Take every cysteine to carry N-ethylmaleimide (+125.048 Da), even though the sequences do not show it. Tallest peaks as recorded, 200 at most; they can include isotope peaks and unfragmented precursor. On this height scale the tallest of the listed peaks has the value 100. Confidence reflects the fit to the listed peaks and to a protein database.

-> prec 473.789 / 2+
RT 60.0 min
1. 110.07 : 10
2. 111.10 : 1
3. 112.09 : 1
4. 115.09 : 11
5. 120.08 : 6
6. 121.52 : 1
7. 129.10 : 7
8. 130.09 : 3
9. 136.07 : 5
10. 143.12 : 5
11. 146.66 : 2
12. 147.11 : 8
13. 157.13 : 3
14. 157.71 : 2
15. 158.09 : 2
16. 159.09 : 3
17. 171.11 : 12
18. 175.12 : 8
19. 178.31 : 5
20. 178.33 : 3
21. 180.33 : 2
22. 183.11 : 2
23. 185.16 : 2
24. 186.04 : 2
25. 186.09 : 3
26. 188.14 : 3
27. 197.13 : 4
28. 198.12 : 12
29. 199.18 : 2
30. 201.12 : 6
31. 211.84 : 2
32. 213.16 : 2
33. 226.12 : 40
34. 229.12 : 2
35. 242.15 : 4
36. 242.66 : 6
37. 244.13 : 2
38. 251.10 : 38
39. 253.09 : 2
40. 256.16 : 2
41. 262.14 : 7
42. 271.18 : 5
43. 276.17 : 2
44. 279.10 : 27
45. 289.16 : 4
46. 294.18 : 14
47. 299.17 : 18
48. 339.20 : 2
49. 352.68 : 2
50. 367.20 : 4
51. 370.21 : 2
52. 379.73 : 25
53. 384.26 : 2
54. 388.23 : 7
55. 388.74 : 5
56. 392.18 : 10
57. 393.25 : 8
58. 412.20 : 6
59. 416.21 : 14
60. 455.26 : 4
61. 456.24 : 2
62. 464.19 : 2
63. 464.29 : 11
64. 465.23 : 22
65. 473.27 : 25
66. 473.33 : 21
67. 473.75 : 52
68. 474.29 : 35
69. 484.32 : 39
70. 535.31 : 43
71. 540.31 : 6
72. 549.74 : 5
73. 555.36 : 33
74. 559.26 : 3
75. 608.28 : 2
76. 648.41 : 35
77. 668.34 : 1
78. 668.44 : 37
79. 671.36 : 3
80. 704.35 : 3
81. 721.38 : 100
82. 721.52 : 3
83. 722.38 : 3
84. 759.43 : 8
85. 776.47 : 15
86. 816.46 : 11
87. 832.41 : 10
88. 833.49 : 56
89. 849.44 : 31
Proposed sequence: LGQLAAVFK, near certain, 99%
Mods: none
Formula: C45H75N11O11
Calculated monoisotopic mass: 945.5648 Da
Explained intensity: 23%
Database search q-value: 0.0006
Observed mass: 945.563 Da
Order taken from the database: L4-A5
Interpreted peaks:
ion	m/z
y1 +K	147.11
y2 +F	294.18
y3 +V	393.25
y4 +A	464.29
y6 +LA	648.41
y7 +Q	776.47
y8 +G	833.49
b2 +LG	171.11
b3 +Q	299.17
y1-H2O	129.10
y1-NH3	130.09
y2-H2O	276.17
y7-NH3	759.43
y8-NH3	816.46
a2	143.12
a3	271.18
AAV internal	242.15
LAA internal	256.16
GQLA internal	370.21
immonium F	120.08
Further peaks fit a co-eluting peptide: DYLAPVLR, charge 2, m/z 473.77; its peaks: y1 175.12, b2 279.10, b3 392.18, y4 484.32, y5 555.36, y6 668.44

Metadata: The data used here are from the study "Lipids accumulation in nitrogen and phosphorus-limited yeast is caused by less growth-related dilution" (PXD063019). Species listed for the study: Yarrowia lipolytica and Rhodotorula toruloides. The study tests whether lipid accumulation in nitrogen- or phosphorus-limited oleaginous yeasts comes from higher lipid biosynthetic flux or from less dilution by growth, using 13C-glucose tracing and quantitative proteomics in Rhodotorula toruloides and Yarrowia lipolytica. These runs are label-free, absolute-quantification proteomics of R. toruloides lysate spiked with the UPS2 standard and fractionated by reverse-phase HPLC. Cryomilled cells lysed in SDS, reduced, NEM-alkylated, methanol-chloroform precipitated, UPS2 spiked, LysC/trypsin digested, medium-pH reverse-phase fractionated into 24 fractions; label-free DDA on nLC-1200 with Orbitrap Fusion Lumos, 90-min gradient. Sample conditions: strain: IFO0880; material: cells; method: label-free data-dependent acquisition, Orbitrap Fusion Lumos. The protease used was trypsin. Note that fragmentation was by HCD.